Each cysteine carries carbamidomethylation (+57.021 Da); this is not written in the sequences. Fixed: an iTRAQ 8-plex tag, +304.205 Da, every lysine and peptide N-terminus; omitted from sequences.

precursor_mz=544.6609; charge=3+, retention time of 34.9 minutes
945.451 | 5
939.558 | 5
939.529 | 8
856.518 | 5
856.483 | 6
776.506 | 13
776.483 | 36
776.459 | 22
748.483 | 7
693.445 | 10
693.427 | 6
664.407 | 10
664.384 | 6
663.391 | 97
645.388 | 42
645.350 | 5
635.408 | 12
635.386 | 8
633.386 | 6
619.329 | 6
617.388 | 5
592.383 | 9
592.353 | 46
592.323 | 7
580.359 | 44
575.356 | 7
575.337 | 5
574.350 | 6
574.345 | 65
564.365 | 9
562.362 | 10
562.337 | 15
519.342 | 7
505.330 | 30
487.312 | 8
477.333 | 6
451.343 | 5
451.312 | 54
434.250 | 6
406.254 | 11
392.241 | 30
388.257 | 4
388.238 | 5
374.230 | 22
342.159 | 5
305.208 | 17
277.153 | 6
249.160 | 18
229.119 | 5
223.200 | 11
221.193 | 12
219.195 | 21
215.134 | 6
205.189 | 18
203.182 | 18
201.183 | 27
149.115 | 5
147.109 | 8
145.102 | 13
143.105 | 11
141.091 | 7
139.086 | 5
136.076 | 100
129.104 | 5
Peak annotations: 136.076 is imm Y; 249.160 is int. IY-CO; 277.153 is int. IY; 392.241 is b1; 451.312 is y1; 477.333 is a2; 487.312 is b2-H2O; 505.330 is b2; 564.365 is a3; 574.350 is b3-H2O; 580.359 is y2; 592.353 is b3; 645.388 is b4-H2O; 663.391 is b4; 693.445 is y3; 748.483 is a5; 776.483 is b5; 856.518 is y4; 939.558 is b6
Rank 1: SLSAIYLEK - 0.99
Mods: only the fixed ones | Elemental formula: C61[13C]14H126N16[15N]2O21 | Theoretical neutral mass: 1630.9755 Da | Precursor mass error: -9.0 ppm | Protein match: Plectin (PYGM, A0ABI7VTX6) | Taxon: Felis catus | Precursor neutral mass: 1630.961 Da

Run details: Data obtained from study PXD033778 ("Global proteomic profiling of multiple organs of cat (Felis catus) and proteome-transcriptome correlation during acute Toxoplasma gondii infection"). The sample was sourced from Felis catus. Sample details: time: 7 days post-infection. The digestion used trypsin. Instrument: TripleTOF 5600.